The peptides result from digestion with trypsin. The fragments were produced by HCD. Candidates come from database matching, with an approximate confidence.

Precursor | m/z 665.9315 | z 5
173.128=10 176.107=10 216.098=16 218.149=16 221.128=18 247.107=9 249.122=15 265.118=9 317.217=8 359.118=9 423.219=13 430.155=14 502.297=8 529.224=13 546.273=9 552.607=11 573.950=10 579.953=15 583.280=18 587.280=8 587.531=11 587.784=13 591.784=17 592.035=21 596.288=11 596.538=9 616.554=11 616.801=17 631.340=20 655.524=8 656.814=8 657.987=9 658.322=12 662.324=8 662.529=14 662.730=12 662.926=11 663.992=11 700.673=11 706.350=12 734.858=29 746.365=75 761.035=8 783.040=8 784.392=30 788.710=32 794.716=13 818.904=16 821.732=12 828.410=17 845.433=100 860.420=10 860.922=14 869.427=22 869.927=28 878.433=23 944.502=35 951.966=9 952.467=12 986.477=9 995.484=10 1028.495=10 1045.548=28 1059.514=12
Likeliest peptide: FTC(+57.02)SGKPIHHFVGVSTFSQYTVVDENAVAK, 0.99
PTMs: carbamidomethylation on C3
Formula: C150H225N39O45S
Precursor mass error: -0.8 ppm
Intensity explained: 70%
Bond coverage: 19 of 29
Observed mass: 3324.621 Da
Peaks accounted for: int. SQ = 216.098 | y2 = 218.149 | a2 = 221.128 | int. YT-H2O = 247.107 | b2 = 249.122 | int. YT = 265.118 | y3 = 317.217 | int. DEN = 359.118 | y8++ = 423.219 | int. DENA = 430.155 | y5 = 502.297 | b10++ = 583.280 | y6 = 631.340 | b11++ = 656.814 | prec-H2O^5 = 662.324 | prec-NH3^5 = 662.529 | prec-NH3^5 iso1 = 662.730 | prec-NH3^5 iso2 = 662.926 | b18+++ = 663.992 | b12++ = 706.350 | b13++ = 734.858 | y7 = 746.365 | b20+++ = 761.035 | b14++ = 784.392 | b21+++ = 794.716 | b15-H2O++ = 818.904 | y8-NH3 = 828.410 | y8 = 845.433 | b16-H2O++ = 869.427 | b16-NH3++ = 869.927 | b16++ = 878.433 | y9 = 944.502 | b17++ = 951.966 | b17++ iso1 = 952.467 | b18-H2O++ = 986.477 | b18++ = 995.484 | b9 = 1028.495 | y10 = 1045.548 | b19++ = 1059.514